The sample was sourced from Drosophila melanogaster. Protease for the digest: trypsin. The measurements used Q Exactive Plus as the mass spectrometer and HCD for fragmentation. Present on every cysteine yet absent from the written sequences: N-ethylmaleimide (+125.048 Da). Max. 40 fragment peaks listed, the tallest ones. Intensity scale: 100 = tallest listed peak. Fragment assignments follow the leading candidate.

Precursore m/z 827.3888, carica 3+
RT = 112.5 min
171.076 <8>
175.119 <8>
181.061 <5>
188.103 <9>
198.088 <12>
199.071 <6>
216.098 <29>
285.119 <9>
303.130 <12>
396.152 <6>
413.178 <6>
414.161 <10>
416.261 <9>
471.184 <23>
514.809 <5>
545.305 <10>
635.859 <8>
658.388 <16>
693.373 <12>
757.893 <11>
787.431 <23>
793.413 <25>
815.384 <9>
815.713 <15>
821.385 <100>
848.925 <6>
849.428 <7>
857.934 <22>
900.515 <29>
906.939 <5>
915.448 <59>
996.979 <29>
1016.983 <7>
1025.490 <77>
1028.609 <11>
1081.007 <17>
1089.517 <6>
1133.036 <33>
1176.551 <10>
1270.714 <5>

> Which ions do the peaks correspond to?
parent-H2O+++ 821.39, y17++ 1025.49, y15++ 915.45, y19++ 1133.04, y16++ 996.98, y7+ 900.52, b2+ 216.10, y13++ 793.41, b5-NH3+ 471.18, y6+ 787.43, y14++ 857.93, y18-NH3++ 1081.01, y5+ 658.39, y11++ 693.37, b3+ 303.13, b2-H2O+ 198.09, y12++ 757.89, y8+ 1028.61, y20++ 1176.55, y4+ 545.31, b4-NH3+ 414.16, b3-H2O+ 285.12, a2+ 188.10, y3+ 416.26, y1+ 175.12, y10++ 635.86, y14-NH3++ 849.43, y17-NH3++ 1016.98, b4-H2O+ 413.18, y18++ 1089.52, b2-NH3+ 199.07, y14-H2O++ 848.93, y8++ 514.81, y15-NH3++ 906.94, y10+ 1270.71

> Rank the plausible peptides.
QSSQGYDEAEDNQKLELQ[+0.9840]QLR, 0.95 or QSSQGYDEAEDNQKLELQQ[+0.9840]LR, 0.05

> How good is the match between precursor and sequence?
theoretical_mz=827.3894; error=-0.7 ppm.

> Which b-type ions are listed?
b2 and b3.